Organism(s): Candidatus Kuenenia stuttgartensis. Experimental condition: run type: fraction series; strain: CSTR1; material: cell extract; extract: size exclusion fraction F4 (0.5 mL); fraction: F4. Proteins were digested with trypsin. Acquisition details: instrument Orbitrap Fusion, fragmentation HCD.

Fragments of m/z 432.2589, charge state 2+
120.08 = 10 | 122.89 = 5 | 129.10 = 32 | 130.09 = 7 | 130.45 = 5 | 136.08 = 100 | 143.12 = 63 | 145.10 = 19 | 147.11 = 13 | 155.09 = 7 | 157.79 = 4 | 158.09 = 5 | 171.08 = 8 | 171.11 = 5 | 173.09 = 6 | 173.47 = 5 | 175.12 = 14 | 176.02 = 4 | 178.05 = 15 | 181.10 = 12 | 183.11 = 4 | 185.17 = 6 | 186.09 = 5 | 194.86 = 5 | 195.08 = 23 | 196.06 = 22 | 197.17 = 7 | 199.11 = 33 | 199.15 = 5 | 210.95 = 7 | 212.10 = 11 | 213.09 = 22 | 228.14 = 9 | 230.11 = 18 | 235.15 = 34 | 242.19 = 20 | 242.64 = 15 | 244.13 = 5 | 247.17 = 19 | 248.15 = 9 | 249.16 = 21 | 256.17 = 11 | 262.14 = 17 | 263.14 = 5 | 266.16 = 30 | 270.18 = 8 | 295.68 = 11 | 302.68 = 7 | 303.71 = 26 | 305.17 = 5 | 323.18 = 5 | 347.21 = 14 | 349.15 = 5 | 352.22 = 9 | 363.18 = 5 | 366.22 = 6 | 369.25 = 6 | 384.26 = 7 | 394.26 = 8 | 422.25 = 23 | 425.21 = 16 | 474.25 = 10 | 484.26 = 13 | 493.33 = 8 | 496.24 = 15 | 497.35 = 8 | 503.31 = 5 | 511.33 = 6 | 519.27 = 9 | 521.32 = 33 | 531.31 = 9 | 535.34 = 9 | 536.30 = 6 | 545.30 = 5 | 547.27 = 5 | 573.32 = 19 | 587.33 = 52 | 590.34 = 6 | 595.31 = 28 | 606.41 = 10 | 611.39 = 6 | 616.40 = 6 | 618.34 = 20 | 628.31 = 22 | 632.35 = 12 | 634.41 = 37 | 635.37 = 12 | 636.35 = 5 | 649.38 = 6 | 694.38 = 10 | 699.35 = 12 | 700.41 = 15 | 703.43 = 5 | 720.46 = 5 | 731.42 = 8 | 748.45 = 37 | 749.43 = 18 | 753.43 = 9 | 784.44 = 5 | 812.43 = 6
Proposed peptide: HKGVVLNP
Probability correct: 0.99
Other candidates: none in contention
Bonds covered: 6 of 7
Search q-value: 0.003
Specificity: one end was not made by the enzyme
Marked peaks: 230.11 (y2) | 266.16 (b2) | 323.18 (b3) | 422.25 (b4) | 521.32 (b5) | 634.41 (b6) | 748.45 (b7) | 212.10 (y2-H2O) | 213.09 (y2-NH3) | 248.15 (b2-H2O) | 305.17 (b3-H2O) | 503.31 (b5-H2O) | 616.40 (b6-H2O) | 731.42 (b7-NH3) | 366.22 (b7-NH3^2+) | 394.26 (a4) | 493.33 (a5) | 606.41 (a6) | 720.46 (a7)